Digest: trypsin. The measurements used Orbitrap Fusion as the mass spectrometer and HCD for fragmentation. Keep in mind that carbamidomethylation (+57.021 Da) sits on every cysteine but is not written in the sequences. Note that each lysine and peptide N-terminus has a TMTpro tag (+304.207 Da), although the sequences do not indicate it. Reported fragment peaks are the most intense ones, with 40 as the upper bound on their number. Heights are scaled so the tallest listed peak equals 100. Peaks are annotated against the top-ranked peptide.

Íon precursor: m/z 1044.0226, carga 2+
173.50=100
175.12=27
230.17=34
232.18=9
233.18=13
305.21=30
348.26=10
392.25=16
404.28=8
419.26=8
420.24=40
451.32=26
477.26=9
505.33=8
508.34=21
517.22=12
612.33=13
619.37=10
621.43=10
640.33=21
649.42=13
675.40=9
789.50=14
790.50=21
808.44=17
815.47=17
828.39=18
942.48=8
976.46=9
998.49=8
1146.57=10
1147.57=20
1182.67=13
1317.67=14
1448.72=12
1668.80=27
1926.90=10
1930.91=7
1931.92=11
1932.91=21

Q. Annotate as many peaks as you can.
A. 175.12 y1 +R, 976.46 y9, 1146.57 y11 +GL, 420.24 b1 +D, 477.26 b2 +G, 640.33 b3 +Y, 828.39 b5 +MG, 998.49 b7 +IG, 517.22 y4-NH3, 392.25 a1, 612.33 a3, 305.21 tag ion

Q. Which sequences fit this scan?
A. DGYMGIGLSAQGVNMNR
Estimated probability: 99%

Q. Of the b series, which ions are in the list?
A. b1, b2, b3, b5 and b7.

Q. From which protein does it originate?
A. RAN binding protein 10 (Ranbp10, D3Z7Z5), residues 213 to 229 (other genes whose proteins hold it: 1).